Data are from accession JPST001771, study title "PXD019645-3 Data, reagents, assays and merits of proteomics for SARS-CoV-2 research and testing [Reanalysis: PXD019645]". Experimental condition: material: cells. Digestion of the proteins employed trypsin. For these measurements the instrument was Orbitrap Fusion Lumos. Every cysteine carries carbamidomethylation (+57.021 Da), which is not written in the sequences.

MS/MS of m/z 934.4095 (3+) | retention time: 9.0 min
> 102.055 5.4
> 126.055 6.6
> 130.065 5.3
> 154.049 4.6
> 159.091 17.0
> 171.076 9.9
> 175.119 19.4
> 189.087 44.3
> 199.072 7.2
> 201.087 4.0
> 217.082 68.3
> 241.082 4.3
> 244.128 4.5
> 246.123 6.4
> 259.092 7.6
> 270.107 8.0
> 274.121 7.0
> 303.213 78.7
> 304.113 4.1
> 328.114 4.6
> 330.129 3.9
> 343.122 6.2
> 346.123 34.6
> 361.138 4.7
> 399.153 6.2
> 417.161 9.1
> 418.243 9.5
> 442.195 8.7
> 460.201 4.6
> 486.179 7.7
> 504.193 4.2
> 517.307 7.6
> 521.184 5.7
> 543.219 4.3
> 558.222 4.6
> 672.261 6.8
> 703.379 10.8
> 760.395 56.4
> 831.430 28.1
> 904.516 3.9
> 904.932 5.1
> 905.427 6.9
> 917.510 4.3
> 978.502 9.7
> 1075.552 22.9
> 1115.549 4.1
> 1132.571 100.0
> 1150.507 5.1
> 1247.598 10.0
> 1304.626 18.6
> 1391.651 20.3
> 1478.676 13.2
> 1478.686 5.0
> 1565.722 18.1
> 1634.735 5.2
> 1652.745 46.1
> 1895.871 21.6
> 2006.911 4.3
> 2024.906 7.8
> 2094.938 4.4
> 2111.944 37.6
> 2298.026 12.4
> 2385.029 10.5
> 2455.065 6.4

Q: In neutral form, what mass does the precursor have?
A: 2800.207 Da [(m/z − 1.00728) × 3].

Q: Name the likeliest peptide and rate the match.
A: SEEASWSESGVSSSSGDGPFAGGEVDKR (firm, 99%)

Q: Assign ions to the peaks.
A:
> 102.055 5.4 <Imm-E>
> 126.055 6.6 <?>
> 130.065 5.3 <?>
> 154.049 4.6 <?>
> 159.091 17.0 <Imm-W>
> 171.076 9.9 <?>
> 175.119 19.4 <y_1>
> 189.087 44.3 <a_2>
> 199.072 7.2 <b_2-H2O>
> 201.087 4.0 <int EA>
> 217.082 68.3 <b_2>
> 241.082 4.3 <int EE-H2O>
> 244.128 4.5 <int DK>
> 246.123 6.4 <?>
> 259.092 7.6 <int EE>
> 270.107 8.0 <int DGP>
> 274.121 7.0 <?>
> 303.213 78.7 <y_2>
> 304.113 4.1 <int SES>
> 328.114 4.6 <b_3-H2O>
> 330.129 3.9 <int EEA>
> 343.122 6.2 <?>
> 346.123 34.6 <b_3>
> 361.138 4.7 <?>
> 399.153 6.2 <b_4-H2O>
> 417.161 9.1 <b_4>
> 418.243 9.5 <y_3>
> 442.195 8.7 <?>
> 460.201 4.6 <?>
> 486.179 7.7 <b_5-H2O>
> 504.193 4.2 <b_5>
> 517.307 7.6 <y_4>
> 521.184 5.7 <?>
> 543.219 4.3 <?>
> 558.222 4.6 <?>
> 672.261 6.8 <b_6-H2O>
> 703.379 10.8 <y_6>
> 760.395 56.4 <y_7>
> 831.430 28.1 <y_8>
> 904.516 3.9 <?>
> 904.932 5.1 <?>
> 905.427 6.9 <?>
> 917.510 4.3 <?>
> 978.502 9.7 <y_9>
> 1075.552 22.9 <y_10>
> 1115.549 4.1 <y_11-NH3>
> 1132.571 100.0 <y_11>
> 1150.507 5.1 <?>
> 1247.598 10.0 <y_12>
> 1304.626 18.6 <y_13>
> 1391.651 20.3 <y_14>
> 1478.676 13.2 <?>
> 1478.686 5.0 <y_15>
> 1565.722 18.1 <y_16>
> 1634.735 5.2 <y_17-H2O>
> 1652.745 46.1 <y_17>
> 1895.871 21.6 <y_20>
> 2006.911 4.3 <y_21-H2O>
> 2024.906 7.8 <y_21>
> 2094.938 4.4 <?>
> 2111.944 37.6 <y_22>
> 2298.026 12.4 <y_23>
> 2385.029 10.5 <?>
> 2455.065 6.4 <?>

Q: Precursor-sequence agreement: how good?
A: Error +0.2 ppm vs. calculated m/z 934.4093.

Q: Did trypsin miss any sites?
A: 1 left uncut: after K27.